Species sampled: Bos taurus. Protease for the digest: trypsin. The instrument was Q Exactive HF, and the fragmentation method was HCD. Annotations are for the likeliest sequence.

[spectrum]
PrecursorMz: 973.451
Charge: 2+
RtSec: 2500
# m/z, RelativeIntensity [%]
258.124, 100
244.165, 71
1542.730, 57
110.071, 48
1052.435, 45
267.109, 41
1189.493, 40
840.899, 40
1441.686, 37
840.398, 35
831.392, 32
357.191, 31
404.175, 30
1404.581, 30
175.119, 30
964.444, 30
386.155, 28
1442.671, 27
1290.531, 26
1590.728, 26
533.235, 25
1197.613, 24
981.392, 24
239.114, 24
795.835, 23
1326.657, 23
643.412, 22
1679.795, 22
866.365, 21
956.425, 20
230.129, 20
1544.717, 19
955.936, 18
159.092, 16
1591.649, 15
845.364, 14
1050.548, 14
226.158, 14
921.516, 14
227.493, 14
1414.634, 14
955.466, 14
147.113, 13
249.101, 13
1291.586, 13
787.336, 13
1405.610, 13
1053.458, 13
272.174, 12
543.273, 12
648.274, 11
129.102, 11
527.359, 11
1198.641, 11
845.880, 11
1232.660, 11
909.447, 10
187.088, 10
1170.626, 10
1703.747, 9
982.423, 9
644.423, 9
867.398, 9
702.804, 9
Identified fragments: y1 (175.119) | y5 (643.412) | y8 (1050.548) | y9 (1197.613) | y10 (1326.657) | y11 (1441.686) | y12 (1542.730) | y13 (1679.795) | y13(2+) (840.398) | b2 (267.109) | y13-H2O(2+) (831.392) | b2-H2O (249.101) | b3-H2O (386.155) | a2 (239.114) | precursor-H2O(2+) (964.444) | immonium H (110.071) | y13(2+) iso1 (840.899)
Top candidate: EHHTDEFEYDELILR, 0.99
PTMs: none; Formula: C86H124N22O30; Theoretical neutral mass: 1944.8854 Da; Neutral mass: 1944.887 Da